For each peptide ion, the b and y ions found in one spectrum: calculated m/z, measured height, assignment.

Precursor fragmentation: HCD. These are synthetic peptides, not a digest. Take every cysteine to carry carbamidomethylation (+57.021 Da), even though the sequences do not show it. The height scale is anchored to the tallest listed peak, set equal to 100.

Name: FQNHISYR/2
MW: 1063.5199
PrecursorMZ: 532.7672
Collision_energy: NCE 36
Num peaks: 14
175.119 38 y1
276.134 39 b2
338.182 47 y2
390.177 9 b3
395.204 15 y6++
425.214 100 y3
459.233 3 y7++
527.236 10 b4
538.298 85 y4
640.320 4 b5
675.357 58 y5
727.352 1 b6
789.400 94 y6
917.459 11 y7

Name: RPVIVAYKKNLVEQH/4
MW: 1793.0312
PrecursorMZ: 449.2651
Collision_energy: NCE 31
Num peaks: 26
156.077 82 y1
254.161 11 b2
284.135 5 y2
318.713 2 b6++
353.230 81 b3
386.880 3 y9+++
410.559 7 y10+++
413.178 15 y3
434.238 3 y7++
443.582 12 y11+++
466.314 100 b4
498.285 12 y8++
512.246 12 y4
565.382 19 b5
579.817 27 y9++
585.361 3 b10++
615.336 55 y10++
625.330 6 y5
636.419 7 b6
641.903 4 b11++
664.870 31 y11++
721.412 2 y12++
739.373 10 y6
799.482 2 b7
867.468 12 y7
995.563 2 y8

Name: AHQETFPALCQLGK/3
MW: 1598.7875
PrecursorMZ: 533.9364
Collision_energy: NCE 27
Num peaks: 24
147.113 2 y1
204.134 6 y2
209.103 4 b2
284.130 2 b5++
303.157 2 y5++
317.218 4 y3
337.162 4 b3
357.664 2 b6++
359.699 5 y6++
406.190 6 b7++
441.709 2 b8++
443.744 100 y8++
445.277 3 y4
466.204 5 b4
498.251 1 b9++
517.279 3 y9++
567.252 23 b5
605.308 25 y5
714.321 37 b6
718.392 33 y6
789.429 24 y7
882.410 10 b8
886.482 40 y8
995.495 2 b9

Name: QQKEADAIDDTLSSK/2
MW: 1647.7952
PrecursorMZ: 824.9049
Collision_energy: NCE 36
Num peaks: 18
147.113 47 y1
234.145 65 y2
257.124 20 b2
321.177 100 y3
434.261 45 y4
500.241 5 b9++
514.262 6 b4
535.309 59 y5
568.278 29 y11++
650.336 42 y6
696.846 20 y13++
765.362 61 y7
878.447 23 y8
949.484 53 y9
1064.511 49 y10
1135.548 69 y11
1264.590 38 y12
1392.685 23 y13

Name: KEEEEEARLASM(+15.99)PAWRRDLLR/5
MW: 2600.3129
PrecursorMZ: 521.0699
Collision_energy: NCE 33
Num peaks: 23
175.119 100 y1
258.145 19 b2
288.203 23 y2
336.711 4 y5++
387.187 12 b3
394.900 54 y9+++
401.287 73 y3
443.912 4 y10+++
472.922 12 y11+++
496.602 23 y12+++
516.230 8 b4
516.314 19 y4
534.296 77 y13+++
557.772 8 b9++
591.846 62 y9++
593.291 19 b10++
636.807 23 b11++
645.273 8 b5
653.023 27 y16+++
696.037 46 y17+++
739.052 69 y18+++
774.315 15 b6
782.066 23 y19+++

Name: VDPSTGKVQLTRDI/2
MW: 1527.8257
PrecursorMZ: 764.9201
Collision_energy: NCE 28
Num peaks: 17
215.103 1 b2
504.278 2 y4
565.830 2 y10++
609.346 2 y11++
617.362 2 y5
641.859 1 b12++
657.872 100 y12++
699.373 2 b13++
715.386 6 y13++
745.420 4 y6
784.420 1 b8
844.489 4 y7
972.584 1 y8
1029.605 3 y9
1130.653 2 y10
1217.685 1 y11
1314.738 2 y12

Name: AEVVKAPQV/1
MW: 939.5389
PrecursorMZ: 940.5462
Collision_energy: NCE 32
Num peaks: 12
201.087 26 b2
246.145 4 y2
300.155 81 b3
343.198 33 y3
399.224 38 b4
414.235 12 y4
527.319 10 b5
542.330 15 y5
598.356 100 b6
641.398 3 y6
695.409 2 b7
823.467 2 b8

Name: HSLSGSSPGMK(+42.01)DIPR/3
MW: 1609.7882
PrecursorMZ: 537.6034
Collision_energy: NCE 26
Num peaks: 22
175.119 2 y1
225.098 3 b2
272.172 15 y2
335.698 7 y5++
338.182 1 b3
385.256 9 y3
401.218 6 y6++
405.691 3 b9++
478.255 100 y8++
482.236 3 b5
500.283 17 y4
521.771 6 y9++
556.264 3 b11++
569.268 6 b6
656.300 23 b7
670.388 22 y5
801.429 8 y6
810.374 15 b9
858.450 19 y7
941.415 5 b10
955.503 13 y8
1226.547 2 b12

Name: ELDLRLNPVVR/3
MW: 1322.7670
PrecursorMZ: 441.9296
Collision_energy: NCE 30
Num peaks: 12
175.119 13 y1
235.658 26 y4++
243.134 1 b2
274.187 20 y2
373.256 16 y3
427.272 25 y7++
470.309 74 y4
483.814 65 y8++
541.327 100 y9++
584.352 9 y5
597.870 8 y10++
697.436 6 y6

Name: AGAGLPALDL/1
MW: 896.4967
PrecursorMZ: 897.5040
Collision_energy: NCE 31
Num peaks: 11
247.129 5 y2
257.124 15 b4
360.213 8 y3
370.208 13 b5
431.250 3 y4
467.261 3 b6
528.303 100 y5
538.298 12 b7
641.387 3 y6
651.382 6 b8
766.409 3 b9

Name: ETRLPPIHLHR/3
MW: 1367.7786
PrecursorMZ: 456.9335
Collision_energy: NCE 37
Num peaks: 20
175.119 57 y1
250.645 8 b4++
281.664 26 y4++
299.171 51 b5++
312.178 33 y2
347.698 8 b6++
386.732 4 y6++
387.199 27 b3
425.262 70 y3
435.259 8 y7++
472.769 3 b8++
500.283 100 b4
562.321 71 y4
597.336 6 b5
675.405 13 y5
694.388 4 b6
772.458 13 y6
807.472 28 b7
869.510 2 y7
944.531 1 b8

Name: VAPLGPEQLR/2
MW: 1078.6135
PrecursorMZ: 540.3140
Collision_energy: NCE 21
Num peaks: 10
171.113 3 b2
268.166 2 b3
381.250 2 b4
438.271 3 b5
455.261 100 y8++
490.780 4 y9++
642.357 4 y5
699.378 8 y6
812.462 1 y7
909.515 5 y8

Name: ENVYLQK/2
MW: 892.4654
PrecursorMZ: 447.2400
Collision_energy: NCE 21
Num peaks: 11
147.113 24 y1
244.093 16 b2
275.171 26 y2
325.697 8 y5++
343.161 4 b3
382.719 2 y6++
388.255 67 y3
506.225 1 b4
551.319 100 y4
650.387 31 y5
764.430 4 y6

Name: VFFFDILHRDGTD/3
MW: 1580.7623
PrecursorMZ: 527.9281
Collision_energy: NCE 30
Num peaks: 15
134.045 7 y1
247.144 23 b2
350.654 4 y6++
407.196 7 y7++
463.738 13 y8++
521.252 16 y9++
563.242 19 y5
594.786 43 y10++
668.320 100 y11++
700.301 43 y6
741.854 44 y12++
813.385 33 y7
926.469 13 y8
1041.496 23 y9
1188.564 8 y10